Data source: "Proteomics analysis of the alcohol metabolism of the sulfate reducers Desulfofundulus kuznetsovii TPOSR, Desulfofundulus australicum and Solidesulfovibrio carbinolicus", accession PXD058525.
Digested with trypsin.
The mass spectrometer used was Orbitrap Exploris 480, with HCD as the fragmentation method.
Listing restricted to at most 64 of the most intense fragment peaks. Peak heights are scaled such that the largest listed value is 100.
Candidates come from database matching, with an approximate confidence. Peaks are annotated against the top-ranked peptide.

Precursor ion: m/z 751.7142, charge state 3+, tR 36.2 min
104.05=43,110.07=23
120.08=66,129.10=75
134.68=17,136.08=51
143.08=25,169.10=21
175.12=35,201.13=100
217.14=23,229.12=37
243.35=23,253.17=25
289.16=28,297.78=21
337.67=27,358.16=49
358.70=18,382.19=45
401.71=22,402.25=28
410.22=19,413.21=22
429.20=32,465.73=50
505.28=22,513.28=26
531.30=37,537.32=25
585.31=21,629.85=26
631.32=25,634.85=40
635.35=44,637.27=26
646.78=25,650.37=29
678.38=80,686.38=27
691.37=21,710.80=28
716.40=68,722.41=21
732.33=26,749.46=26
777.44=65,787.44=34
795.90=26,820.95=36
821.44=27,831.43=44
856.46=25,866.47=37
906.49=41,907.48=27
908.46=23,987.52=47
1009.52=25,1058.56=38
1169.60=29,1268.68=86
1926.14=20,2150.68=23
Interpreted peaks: 201.13 = a(2), 1268.68 = y(12), 120.08 = immonium F, 358.16 = b(3), 987.52 = y(9), 635.35 = y(12)²⁺ isotope, 634.85 = y(12)²⁺, 229.12 = b(2), 175.12 = y(1), 429.20 = b(4), 110.07 = immonium H
Best match: DIEAAADADLPALAEGTHVFAR
Certainty: very likely
Monoisotopic mass: 2252.1073 Da
Intensity explained: 25%
Protein: Carbonate dehydratase (C3Y92_15405, A0A4P6HMV4)
Measured neutral mass: 2252.121 Da
Residues whose order the peaks leave open: D1-I2, A5-L10, P11-L13, A14-A21